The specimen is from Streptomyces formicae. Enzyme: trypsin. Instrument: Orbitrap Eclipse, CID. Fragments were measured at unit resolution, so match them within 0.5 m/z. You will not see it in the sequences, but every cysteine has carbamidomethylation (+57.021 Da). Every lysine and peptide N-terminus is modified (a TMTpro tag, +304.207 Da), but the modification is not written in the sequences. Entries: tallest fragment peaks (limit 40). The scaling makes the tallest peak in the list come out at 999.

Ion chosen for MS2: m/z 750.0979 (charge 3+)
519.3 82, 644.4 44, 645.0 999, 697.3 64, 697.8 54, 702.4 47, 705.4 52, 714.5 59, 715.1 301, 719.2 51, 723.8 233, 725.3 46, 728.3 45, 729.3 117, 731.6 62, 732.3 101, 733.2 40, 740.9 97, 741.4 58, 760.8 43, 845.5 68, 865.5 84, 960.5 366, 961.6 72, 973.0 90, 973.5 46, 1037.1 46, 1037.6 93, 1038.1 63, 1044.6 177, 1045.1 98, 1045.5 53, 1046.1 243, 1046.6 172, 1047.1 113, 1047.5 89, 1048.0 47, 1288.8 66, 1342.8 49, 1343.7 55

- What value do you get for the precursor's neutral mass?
  Neutral mass = 3 × (m/z − 1.00728) = 2247.272 Da.

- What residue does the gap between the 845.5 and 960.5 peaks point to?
  The gap equals 115.0 and corresponds to aspartate (D), which has a residue mass of 115.0.

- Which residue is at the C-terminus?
  Arginine, written R.

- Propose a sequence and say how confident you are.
  VDLVNDGKAPVVEER (confidence 0.99)

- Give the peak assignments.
  519.3	b2
645.0	y9²⁺
702.4	y10²⁺
728.3	y6
731.6	b4
845.5	b5
865.5	y13²⁺
960.5	b6
961.6	b6 iso1
973.0	b13²⁺
1037.6	b14²⁺
1288.8	y9